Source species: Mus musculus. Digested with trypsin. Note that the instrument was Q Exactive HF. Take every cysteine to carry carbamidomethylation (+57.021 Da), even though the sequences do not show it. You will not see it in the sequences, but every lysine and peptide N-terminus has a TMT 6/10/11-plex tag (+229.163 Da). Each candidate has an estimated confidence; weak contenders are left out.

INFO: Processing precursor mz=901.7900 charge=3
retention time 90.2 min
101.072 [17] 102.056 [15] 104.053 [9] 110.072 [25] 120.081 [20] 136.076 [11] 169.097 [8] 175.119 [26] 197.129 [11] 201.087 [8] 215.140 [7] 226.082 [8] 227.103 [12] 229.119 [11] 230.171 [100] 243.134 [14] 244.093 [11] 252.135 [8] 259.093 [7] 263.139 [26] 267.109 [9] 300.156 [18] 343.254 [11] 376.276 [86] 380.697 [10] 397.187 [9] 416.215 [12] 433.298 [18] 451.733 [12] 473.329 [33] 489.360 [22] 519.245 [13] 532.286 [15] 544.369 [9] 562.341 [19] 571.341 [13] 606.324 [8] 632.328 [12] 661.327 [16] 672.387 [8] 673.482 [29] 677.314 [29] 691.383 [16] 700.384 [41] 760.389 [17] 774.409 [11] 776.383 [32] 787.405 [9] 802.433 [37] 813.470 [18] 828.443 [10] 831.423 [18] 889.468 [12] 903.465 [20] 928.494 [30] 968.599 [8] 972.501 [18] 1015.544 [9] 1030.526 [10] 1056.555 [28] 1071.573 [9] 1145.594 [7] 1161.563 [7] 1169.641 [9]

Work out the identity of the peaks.
- y1 +R, 175.119
- y4 +TQQ, 532.286
- y5 +E, 661.327
- y6 +I, 774.409
- y7^2 +Q, 451.733
- y8 +Q, 1030.526
- y9 +M, 1161.563
- b1 +I, 343.254
- b3 +NN, 571.341
- b4 +E, 700.384
- b5 +I, 813.470
- b6 +D, 928.494
- b7 +Q, 1056.555
- b8 +L, 1169.641
- a4, 672.387
- imm. Q, 101.072
- imm. E, 102.056
- imm. M, 104.053
- cleaved tag, 230.171

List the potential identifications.
INNEIDQLMNQMQQIETQQR
Match confidence: 99%
Next best: none in contention
Probable second peptide in the scan: CELQAALEEAEASLEHEEGK [z=3] - y1 376.276, y2 433.298, b2 519.245, y3 562.341, b3 632.328, y4 691.383, b4 760.389, y5 828.443, b5 831.423, b7 1015.544